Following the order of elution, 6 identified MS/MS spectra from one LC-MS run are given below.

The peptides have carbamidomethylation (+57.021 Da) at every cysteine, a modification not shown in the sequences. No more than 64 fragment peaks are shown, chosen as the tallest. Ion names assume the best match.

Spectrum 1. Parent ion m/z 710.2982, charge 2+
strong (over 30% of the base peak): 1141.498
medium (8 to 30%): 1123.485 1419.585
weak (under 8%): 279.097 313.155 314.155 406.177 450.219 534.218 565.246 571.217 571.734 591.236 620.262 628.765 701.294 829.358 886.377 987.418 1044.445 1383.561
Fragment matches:
y4	450.219
y5 +D	565.246
y7 +TY	829.358
y8 +G	886.377
y9 +T	987.418
y10 +G	1044.445
y11 +P	1141.498
y12^2 +D	628.765
b2 +YD	279.097
b5 +PGT	534.218
b6 +G	591.236
y7-H2O^2	406.177
y11-H2O	1123.485
prec-H2O^2	701.294
prec	1419.585
Candidate: YDPGTGTYDSSEK
Estimated confidence: 99%
Share of listed intensity explained: 95%; Bond coverage: 8 of 12; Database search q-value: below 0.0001; From protein: Polyphosphatidylinositol phosphatase INP53 (INP53, Q12271); Protein's organism: Saccharomyces cerevisiae

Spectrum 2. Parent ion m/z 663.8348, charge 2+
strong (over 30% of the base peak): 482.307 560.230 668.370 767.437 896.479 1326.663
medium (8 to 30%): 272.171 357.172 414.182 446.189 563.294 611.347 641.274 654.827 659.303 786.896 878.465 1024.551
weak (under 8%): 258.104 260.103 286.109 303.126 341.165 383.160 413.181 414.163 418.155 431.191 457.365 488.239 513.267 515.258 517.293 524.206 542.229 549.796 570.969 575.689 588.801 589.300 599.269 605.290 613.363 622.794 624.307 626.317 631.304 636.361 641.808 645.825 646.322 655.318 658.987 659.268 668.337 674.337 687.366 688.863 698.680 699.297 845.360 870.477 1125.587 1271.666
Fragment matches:
y2 +PR	272.171
y4 +PI	482.307
y5 +E	611.347
y6 +G	668.370
y7 +V	767.437
y8 +E	896.479
y10 +TQ	1125.587
y10^2	563.294
b3 +NST	303.126
b4 +Q	431.191
b5 +E	560.230
b6 +V	659.303
b8 +GE	845.360
y8-H2O	878.465
b4-H2O	413.181
b4-NH3	414.163
b7-NH3	699.297
a6	631.304
prec-H2O^2	654.827
prec-NH3^2	655.318
prec	1326.663
STQE internal	446.189
Candidate: NSTQEVGEPIPR
Estimated confidence: 99%
Share of listed intensity explained: 70%; Bond coverage: 8 of 11; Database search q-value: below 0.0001; From protein: Repression factor of MSEs protein 1 (RFM1, Q12192); Protein's organism: Saccharomyces cerevisiae

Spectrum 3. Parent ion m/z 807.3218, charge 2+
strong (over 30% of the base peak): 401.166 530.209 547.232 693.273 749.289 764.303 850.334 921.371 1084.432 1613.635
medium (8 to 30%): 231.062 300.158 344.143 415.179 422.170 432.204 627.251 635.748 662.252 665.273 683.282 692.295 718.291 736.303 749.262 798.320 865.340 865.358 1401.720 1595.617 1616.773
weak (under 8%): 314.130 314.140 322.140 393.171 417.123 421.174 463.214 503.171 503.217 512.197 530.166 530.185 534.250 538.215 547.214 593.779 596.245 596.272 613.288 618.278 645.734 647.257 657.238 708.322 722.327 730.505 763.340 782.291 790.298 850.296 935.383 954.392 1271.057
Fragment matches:
y3 +CPR	432.204
y4 +D	547.232
y5 +D	662.252
y6 +S	749.289
y7 +T	850.334
y8 +A	921.371
y9 +Y	1084.432
y11^2 +GE	635.748
y12^2 +L	692.295
b2 +DD	231.062
b3 +L	344.143
b4 +G	401.166
b5 +E	530.209
b6 +Y	693.273
b7 +A	764.303
b8 +T	865.358
y3-NH3	415.179
y12-H2O^2	683.282
b5-H2O	512.197
a6	665.273
prec-H2O^2	798.320
prec	1613.635
GEYA internal	421.174
Candidate: DDLGEYATSDDCPR
Estimated confidence: 99%
Share of listed intensity explained: 71%; Bond coverage: 10 of 13; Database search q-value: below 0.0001; From protein: Chromatin structure-remodeling complex subunit RSC2 (RSC2, Q06488); Protein's organism: Saccharomyces cerevisiae

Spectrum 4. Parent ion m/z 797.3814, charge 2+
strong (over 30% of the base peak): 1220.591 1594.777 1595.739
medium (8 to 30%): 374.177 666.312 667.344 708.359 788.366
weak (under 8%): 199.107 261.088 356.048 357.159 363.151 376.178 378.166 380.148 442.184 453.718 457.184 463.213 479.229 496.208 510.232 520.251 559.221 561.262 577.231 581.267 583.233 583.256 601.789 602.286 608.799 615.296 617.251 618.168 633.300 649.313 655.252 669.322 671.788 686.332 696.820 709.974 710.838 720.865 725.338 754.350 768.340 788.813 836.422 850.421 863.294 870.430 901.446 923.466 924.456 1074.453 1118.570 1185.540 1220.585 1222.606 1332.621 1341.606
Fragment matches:
y7	708.359
y8 +Q	836.422
y9 +S	923.466
y12 +PEA	1220.591
y13^2 +I	667.344
b2 +EM	261.088
b3 +I	374.177
b12	1185.540
y9-NH3^2	453.718
y12-H2O^2	601.789
y12-NH3^2	602.286
prec-H2O^2	788.366
Candidate: EMIPEASQANGGVYK
Estimated confidence: 90%
Share of listed intensity explained: 41%; Bond coverage: 6 of 14; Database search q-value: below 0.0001; From protein: D-2-hydroxyglutarate--pyruvate transhydrogenase DLD2 (DLD2, P46681); Protein's organism: Saccharomyces cerevisiae

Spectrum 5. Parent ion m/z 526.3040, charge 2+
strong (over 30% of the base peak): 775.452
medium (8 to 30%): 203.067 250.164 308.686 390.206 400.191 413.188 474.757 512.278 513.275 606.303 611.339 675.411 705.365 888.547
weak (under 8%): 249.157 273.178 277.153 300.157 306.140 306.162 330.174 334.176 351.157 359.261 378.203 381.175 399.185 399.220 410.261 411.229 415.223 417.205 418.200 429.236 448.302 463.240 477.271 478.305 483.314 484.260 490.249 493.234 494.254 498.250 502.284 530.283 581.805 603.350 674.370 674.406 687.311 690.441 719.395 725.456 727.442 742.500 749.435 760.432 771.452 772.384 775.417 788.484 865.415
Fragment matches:
y3 +LVK	359.261
y6 +LDS	674.406
y7 +T	775.452
y8 +L	888.547
b2 +YL	277.153
b3 +T	378.203
b5 +LD	606.303
a2	249.157
Candidate: YLTLDSLVK
Estimated confidence: 99%
Share of listed intensity explained: 32%; Bond coverage: 5 of 8; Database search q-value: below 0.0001; From protein: AP-2 complex subunit alpha (APL3, P38065); Protein's organism: Saccharomyces cerevisiae

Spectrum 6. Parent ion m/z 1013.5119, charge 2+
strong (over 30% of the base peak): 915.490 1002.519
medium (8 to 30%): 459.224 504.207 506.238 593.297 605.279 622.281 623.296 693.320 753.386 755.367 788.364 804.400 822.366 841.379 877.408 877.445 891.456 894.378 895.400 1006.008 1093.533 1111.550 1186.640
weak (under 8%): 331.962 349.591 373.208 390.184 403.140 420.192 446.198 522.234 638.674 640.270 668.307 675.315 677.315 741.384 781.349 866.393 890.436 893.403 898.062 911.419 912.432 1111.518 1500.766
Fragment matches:
y9	915.490
y10 +S	1002.519
y12 +AL	1186.640
b4	420.192
b6 +TT	622.281
b7 +A	693.320
b9 +FA	911.419
b11 +LS	1111.550
b5-NH3	504.207
b7-H2O	675.315
b8-H2O	822.366
b9-H2O	893.403
b11-H2O	1093.533
Candidate: SFANTTAFALSPPVDGFVGK
Estimated confidence: 90%
Share of listed intensity explained: 47%; Bond coverage: 7 of 19; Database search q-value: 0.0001; From protein: Aminopeptidase Y (APE3, P37302); Protein's organism: Saccharomyces cerevisiae

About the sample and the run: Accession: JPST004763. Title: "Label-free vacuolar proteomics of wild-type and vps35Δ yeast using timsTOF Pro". Species of origin: Saccharomyces cerevisiae. The sample: strain: BY4741; material: isolated vacuoles; genotype: vps35 deletion; time: stationary phase. The enzyme used for digestion was trypsin. These spectra were measured on timsTOF Pro.